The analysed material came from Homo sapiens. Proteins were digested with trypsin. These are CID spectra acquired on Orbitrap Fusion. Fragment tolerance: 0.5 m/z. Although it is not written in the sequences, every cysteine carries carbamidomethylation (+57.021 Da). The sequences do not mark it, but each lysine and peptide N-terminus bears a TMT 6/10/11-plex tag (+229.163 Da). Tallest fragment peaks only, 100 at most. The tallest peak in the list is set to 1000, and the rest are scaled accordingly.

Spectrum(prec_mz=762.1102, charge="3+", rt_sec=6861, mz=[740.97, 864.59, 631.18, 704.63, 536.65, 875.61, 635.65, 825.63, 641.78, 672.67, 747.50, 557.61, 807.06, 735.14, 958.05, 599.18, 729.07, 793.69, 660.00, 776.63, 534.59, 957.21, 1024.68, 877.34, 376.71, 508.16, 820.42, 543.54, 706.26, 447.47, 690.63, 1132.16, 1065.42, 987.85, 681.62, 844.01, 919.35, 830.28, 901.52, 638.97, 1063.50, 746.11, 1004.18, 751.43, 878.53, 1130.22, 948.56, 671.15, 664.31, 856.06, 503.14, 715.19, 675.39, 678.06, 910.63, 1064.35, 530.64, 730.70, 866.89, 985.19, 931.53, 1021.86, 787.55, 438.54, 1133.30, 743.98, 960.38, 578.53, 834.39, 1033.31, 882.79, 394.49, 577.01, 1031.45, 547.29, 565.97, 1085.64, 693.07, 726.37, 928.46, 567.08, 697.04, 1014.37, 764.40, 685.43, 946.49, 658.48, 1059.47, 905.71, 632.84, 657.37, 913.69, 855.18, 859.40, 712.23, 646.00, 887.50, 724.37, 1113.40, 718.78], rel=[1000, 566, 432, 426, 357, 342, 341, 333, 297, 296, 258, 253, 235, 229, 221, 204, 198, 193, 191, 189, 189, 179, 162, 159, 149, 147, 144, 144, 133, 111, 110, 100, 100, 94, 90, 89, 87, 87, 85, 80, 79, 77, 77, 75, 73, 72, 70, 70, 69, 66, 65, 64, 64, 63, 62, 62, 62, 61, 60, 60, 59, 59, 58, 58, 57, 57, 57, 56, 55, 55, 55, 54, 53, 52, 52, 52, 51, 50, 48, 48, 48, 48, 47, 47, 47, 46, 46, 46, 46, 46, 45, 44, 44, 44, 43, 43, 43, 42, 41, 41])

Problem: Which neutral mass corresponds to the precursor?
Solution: The expression (m/z − 1.00728) × 3 evaluates to 2283.309 Da.

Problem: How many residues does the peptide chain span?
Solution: The peptide is 14 residues long.

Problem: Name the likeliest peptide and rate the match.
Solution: AKELNVM(ox)FIETSAK (confidence 0.99)

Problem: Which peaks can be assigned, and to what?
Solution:
y1: 376.71
y2: 447.47
b5^2: 508.16
y3: 534.59
b6^2: 557.61
b7^2: 631.18
y4: 635.65
b8^2: 704.63
b10^2: 825.63
y7: 1024.68

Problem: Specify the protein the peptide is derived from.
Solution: Ras-related protein Rab-6A (RAB6A, P20340), residues 145 to 158.

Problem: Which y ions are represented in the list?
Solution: y1, y2, y3, y4 and y7.